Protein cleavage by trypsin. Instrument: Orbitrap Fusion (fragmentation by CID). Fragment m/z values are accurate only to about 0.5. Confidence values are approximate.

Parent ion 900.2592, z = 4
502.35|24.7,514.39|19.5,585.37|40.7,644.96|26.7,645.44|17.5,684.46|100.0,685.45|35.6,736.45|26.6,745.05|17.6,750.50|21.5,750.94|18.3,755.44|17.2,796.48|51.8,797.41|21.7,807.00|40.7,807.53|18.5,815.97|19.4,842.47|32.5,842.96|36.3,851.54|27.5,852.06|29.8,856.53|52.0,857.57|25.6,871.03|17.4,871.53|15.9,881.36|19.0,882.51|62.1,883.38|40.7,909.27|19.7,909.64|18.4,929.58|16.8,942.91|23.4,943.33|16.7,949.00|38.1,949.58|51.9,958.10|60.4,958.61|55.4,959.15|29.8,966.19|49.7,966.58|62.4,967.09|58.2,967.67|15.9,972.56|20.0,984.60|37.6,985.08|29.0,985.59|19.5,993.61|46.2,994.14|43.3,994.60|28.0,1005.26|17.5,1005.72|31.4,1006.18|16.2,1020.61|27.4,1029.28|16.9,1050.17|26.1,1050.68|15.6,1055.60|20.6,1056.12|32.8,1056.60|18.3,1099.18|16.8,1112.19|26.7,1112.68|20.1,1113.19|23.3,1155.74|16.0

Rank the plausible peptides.
[+42.0106]-TDAAVSFAK[+304.2054]DFLAGGVAAAISK[+304.2054]TAVAPIER - 99%

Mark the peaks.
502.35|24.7 none,514.39|19.5 y4+,585.37|40.7 y5+,644.96|26.7 none,645.44|17.5 none,684.46|100.0 y6+,685.45|35.6 y6+ iso1,736.45|26.6 none,745.05|17.6 none,750.50|21.5 b11++,750.94|18.3 none,755.44|17.2 y7+,796.48|51.8 none,797.41|21.7 none,807.00|40.7 b12++,807.53|18.5 none,815.97|19.4 none,842.47|32.5 b13++,842.96|36.3 none,851.54|27.5 none,852.06|29.8 none,856.53|52.0 y8+,857.57|25.6 y8+ iso1,871.03|17.4 b14++,871.53|15.9 none,881.36|19.0 none,882.51|62.1 none,883.38|40.7 none,909.27|19.7 none,909.64|18.4 none,929.58|16.8 y16++,942.91|23.4 none,943.33|16.7 none,949.00|38.1 b16++,949.58|51.9 none,958.10|60.4 y17++,958.61|55.4 none,959.15|29.8 none,966.19|49.7 none,966.58|62.4 none,967.09|58.2 none,967.67|15.9 none,972.56|20.0 none,984.60|37.6 b17++,985.08|29.0 none,985.59|19.5 none,993.61|46.2 y18++,994.14|43.3 none,994.60|28.0 none,1005.26|17.5 none,1005.72|31.4 none,1006.18|16.2 none,1020.61|27.4 none,1029.28|16.9 none,1050.17|26.1 y19++,1050.68|15.6 none,1055.60|20.6 b19++,1056.12|32.8 none,1056.60|18.3 none,1099.18|16.8 none,1112.19|26.7 b20++,1112.68|20.1 none,1113.19|23.3 none,1155.74|16.0 b21++

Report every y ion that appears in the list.
y4, y5, y6, y7, y8, y16, y17, y18 and y19.

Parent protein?
ADP/ATP translocase 2 (Slc25a5, Q09073), residues 2 to 31.